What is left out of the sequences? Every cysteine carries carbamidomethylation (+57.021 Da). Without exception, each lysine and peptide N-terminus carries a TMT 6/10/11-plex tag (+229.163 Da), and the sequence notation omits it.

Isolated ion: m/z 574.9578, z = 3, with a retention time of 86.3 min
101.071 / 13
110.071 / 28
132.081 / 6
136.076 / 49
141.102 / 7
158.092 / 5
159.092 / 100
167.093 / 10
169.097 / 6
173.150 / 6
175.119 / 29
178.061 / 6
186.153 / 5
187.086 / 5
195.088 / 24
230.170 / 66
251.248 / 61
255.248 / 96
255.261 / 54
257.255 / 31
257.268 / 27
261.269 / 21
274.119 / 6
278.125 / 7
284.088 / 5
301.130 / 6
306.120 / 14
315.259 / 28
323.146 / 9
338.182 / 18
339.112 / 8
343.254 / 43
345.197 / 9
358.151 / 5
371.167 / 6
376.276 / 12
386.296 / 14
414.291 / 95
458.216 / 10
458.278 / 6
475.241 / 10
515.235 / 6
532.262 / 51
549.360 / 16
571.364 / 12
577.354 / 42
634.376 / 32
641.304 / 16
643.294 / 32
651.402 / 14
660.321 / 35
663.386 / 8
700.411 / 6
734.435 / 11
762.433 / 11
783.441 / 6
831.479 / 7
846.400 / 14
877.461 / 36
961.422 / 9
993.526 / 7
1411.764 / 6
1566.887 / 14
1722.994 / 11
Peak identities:
m/z 175.119: y1 +R
m/z 338.182: y2 +Y
m/z 475.241: y3 +H
m/z 532.262: y4 +G
m/z 660.321: y5 +Q
m/z 846.400: y6 +W
m/z 961.422: y7 +D
m/z 343.254: b1 +I
m/z 414.291: b2 +A
m/z 577.354: b3 +Y
m/z 634.376: b4 +G
m/z 762.433: b5 +Q
m/z 877.461: b6 +D
m/z 158.092: y1-NH3
m/z 458.216: y3-NH3
m/z 515.235: y4-NH3
m/z 643.294: y5-NH3
m/z 315.259: a1
m/z 386.296: a2
m/z 549.360: a3
m/z 734.435: a5
m/z 167.093: int GH-CO
m/z 195.088: int GH
m/z 301.130: int HY
m/z 323.146: int QGH
m/z 358.151: int GHY
m/z 101.071: imm Q
m/z 110.071: imm H
m/z 136.076: imm Y
m/z 159.092: imm W
m/z 230.170: tag ion
Top hit: IAYGQDWQGHYR (0.99)
Chemical formula: C76[13C]4H112N21[15N]O21; Monoisotopic mass: 1721.8477 Da; Error: +2.2 ppm; Cleavages seen: 11 of 11; Organism: Cyprinodon variegatus; Measured neutral mass: 1721.852 Da

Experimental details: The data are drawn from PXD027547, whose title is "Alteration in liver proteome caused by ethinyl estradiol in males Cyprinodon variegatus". The specimen is from Cyprinodon variegatus. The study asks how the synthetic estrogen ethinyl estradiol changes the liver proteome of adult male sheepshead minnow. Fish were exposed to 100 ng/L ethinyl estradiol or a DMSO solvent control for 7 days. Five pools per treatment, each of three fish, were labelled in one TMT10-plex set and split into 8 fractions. Sample details: run type: fraction series; material: liver; sex: male; TMT mix: 5 ethinyl estradiol 100 ng/L pools and 5 solvent control (DMSO) pools; time: 7 days exposure. enzyme=trypsin. Spectra were acquired on LTQ Orbitrap Elite.